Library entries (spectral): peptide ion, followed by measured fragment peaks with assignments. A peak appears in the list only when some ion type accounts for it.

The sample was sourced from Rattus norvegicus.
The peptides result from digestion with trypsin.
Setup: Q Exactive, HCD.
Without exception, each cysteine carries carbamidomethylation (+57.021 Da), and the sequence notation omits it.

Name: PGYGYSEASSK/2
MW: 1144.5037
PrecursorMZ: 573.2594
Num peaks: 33
147.11 160 y1
155.08 999 b2
193.10 79 internal-GY-CO
199.07 32 internal-SE-H2O
216.14 44 y2-H2O
217.08 36 internal-SE
221.09 50 internal-GY
234.15 203 y2
278.12 85 internal-GYG
288.12 46 internal-SEA
290.15 55 a3
318.15 169 b3
321.18 266 y3
347.17 92 a4
374.20 32 y4-H2O
375.16 107 b4
392.21 260 y4
503.25 30 y5-H2O
510.23 129 a5
521.25 108 y5
538.23 68 b5
564.26 43 precursor-H2O++
608.29 345 y6
754.30 43 b7
771.35 222 y7
810.36 40 y8-H2O
825.33 43 b8
828.37 712 y8
894.36 39 b9-H2O
973.42 50 y9-H2O
991.43 419 y9
1030.44 66 y10-H2O
1048.46 986 y10
Certainty: confident, 99%

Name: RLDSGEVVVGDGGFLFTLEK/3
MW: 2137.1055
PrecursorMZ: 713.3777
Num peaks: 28
147.11 142 y1
157.10 56 internal-VG
171.15 115 internal-VV-CO
187.15 69 internal-TL-CO
197.13 92 internal-TL-H2O
199.14 96 internal-VV
201.12 80 internal-LD-CO
215.14 58 internal-TL
229.12 82 internal-LD
233.17 55 internal-FL-CO
243.13 76 internal-LE
258.14 125 y2-H2O
261.16 57 internal-FL
276.16 74 y2
490.29 234 y4
637.35 243 y5
658.31 619 b6
729.39 156 a7
750.44 171 y6
757.38 999 b7
828.45 281 a8
856.45 902 b8
955.51 175 b9
1011.55 145 y9
1126.57 134 y10
1165.59 64 y11-H2O
1183.59 590 y11
1282.66 167 y12
Certainty: confident, 99%

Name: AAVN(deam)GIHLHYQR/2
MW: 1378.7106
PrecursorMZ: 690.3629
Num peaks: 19
143.08 270 b2
175.12 545 y1
242.15 187 b3
303.18 174 y2
308.17 112 internal-GIH
423.20 147 internal-N(deam)GIH
466.24 391 y3
512.28 215 y8++
569.79 292 y9++
603.30 999 y4
619.33 269 y10++
664.33 128 b7
716.38 547 y5
777.42 197 b8
853.44 716 y6
896.46 109 b9-H2O
1023.56 182 y8
1138.58 986 y9
1237.63 108 y10
Certainty: confident, 99%

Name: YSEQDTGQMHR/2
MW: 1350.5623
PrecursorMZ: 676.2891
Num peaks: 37
158.09 58 y1-NH3
175.12 766 y1
189.09 163 internal-SE-CO
199.07 121 internal-SE-H2O
217.08 213 internal-SE
223.11 488 a2
233.09 384 b2-H2O
240.10 211 internal-EQ-H2O
244.09 109 internal-QD
251.10 346 b2
258.11 73 internal-EQ
312.18 315 y2
327.13 66 internal-SEQ-H2O
345.14 108 internal-SEQ
362.13 266 b3-H2O
380.14 69 b3
443.22 311 y3
460.17 55 internal-SEQD
477.71 50 y8-H2O++
478.21 83 y8-NH3++
508.20 66 b4
542.23 67 y9-H2O++
571.28 122 y4
594.75 66 y10++
623.23 91 b5
628.30 584 y5
729.35 809 y6
826.36 105 y7-H2O
827.35 101 y7-NH3
844.37 999 y7
954.42 60 y8-H2O
955.40 219 y8-NH3
972.43 627 y8
1083.46 103 y9-H2O
1101.46 357 y9
1171.48 99 y10-NH3
1188.51 282 y10
Certainty: confident, 99%